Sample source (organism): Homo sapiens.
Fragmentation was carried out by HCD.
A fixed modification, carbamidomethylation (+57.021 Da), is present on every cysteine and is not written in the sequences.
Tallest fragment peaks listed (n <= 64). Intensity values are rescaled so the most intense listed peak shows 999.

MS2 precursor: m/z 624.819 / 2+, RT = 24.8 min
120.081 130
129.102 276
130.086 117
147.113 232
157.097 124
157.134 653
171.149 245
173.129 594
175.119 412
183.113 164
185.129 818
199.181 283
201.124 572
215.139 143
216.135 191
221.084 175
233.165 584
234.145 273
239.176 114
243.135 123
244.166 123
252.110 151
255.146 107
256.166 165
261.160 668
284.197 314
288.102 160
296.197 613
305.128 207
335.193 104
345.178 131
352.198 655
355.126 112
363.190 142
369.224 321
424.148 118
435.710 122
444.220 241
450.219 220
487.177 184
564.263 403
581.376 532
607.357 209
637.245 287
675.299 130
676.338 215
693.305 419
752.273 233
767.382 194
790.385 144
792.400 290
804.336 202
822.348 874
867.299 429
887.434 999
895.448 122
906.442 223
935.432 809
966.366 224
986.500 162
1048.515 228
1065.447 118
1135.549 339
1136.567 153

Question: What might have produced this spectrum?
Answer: ISIIEENSESK (prob. 99%)

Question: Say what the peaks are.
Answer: 147.113 [y1]; 234.145 [y2]; 363.190 [y3]; 450.219 [y4]; 564.263 [y5]; 693.305 [y6]; 822.348 [y7]; 935.432 [y8]; 1048.515 [y9]; 1135.549 [y10]; 201.124 [b2]; 129.102 [y1-H2O]; 130.086 [y1-NH3]; 216.135 [y2-H2O]; 345.178 [y3-H2O]; 675.299 [y6-H2O]; 804.336 [y7-H2O]; 183.113 [b2-H2O]; 296.197 [b3-H2O]; 173.129 [a2]

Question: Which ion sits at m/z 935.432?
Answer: The annotation at m/z 935.432 is y8, which stands for the last 8 residues (IEENSESK), charge 1+.